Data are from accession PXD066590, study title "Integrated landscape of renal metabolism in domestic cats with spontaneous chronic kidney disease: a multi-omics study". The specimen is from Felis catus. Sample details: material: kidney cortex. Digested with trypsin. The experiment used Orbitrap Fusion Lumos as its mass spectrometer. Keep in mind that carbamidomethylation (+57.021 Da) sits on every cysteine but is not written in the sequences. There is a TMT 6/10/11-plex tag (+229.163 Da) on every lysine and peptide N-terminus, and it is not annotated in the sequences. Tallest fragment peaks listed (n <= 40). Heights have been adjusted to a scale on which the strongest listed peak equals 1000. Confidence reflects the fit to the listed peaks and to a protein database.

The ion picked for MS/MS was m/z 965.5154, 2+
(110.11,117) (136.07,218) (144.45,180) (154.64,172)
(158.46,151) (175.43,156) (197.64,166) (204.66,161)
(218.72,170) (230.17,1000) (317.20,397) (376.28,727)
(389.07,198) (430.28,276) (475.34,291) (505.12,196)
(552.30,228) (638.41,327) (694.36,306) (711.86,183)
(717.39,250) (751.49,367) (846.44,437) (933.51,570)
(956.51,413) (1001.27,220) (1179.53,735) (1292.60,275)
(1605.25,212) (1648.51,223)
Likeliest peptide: SITGEEMSDIYVK (prob. 0.99)
Formula: C79[13C]8H142N16[15N]2O28S
Explained intensity: 61%
Cleavages seen: 8 of 12
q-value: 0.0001
Neutral mass: 1929.016 Da
Fragment assignments:
  376.28 y1
  475.34 y2
  638.41 y3
  751.49 y4
  317.20 b1
  430.28 b2
  717.39 b5
  846.44 b6
  1179.53 b9
  1292.60 b10
  956.51 parent-H2O 2+
  136.07 immonium Y
  230.17 tag ion